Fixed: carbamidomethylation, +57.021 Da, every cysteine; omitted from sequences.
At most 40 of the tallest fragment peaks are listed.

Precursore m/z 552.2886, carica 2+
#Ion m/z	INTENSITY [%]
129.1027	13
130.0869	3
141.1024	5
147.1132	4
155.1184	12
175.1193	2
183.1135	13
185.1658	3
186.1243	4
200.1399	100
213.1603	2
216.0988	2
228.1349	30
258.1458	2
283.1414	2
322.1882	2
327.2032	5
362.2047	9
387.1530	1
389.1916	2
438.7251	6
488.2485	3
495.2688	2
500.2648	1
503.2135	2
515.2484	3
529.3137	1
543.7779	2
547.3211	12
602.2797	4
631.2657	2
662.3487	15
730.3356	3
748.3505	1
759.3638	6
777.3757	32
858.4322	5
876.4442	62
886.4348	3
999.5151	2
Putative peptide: NIVDDGKSQK
P(correct): 99%
Modifications: none; Precursor mass error: +0.7 ppm; Intensity explained: 84%; From protein: tRNA (adenine(58)-N(1))-methyltransferase non-catalytic subunit TRM6 (TRMT6, Q9UJA5); Taxon: Homo sapiens; Observed mass: 1102.563 Da
Explained peaks: a2 at 200.1399, y8 at 876.4442, y7 at 777.3757, b2 at 228.1349, y6 at 662.3487, y1-18 at 129.1027, y5 at 547.3211, y3 at 362.2047, y7-18 at 759.3638, y8^2 at 438.7251, y8-18 at 858.4322, b3 at 327.2032, y1 at 147.1132, internal GK at 186.1243, y1-17 at 130.0869, internal IV-28 at 185.1658, y7^2 at 389.1916, y2-17 at 258.1458, internal SQ at 216.0988, parent-17^2 at 543.7779, y9^2 at 495.2688, internal IV at 213.1603, internal VDDG at 387.1530, y5-18 at 529.3137

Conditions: Taxonomy: Homo sapiens. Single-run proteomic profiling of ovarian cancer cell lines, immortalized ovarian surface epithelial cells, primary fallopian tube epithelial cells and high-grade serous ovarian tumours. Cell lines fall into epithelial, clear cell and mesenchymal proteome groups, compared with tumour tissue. Conditions of this sample: material: cell line; strain: PEO1. The peptides come from proteins digested with trypsin. Peptides were fragmented with HCD.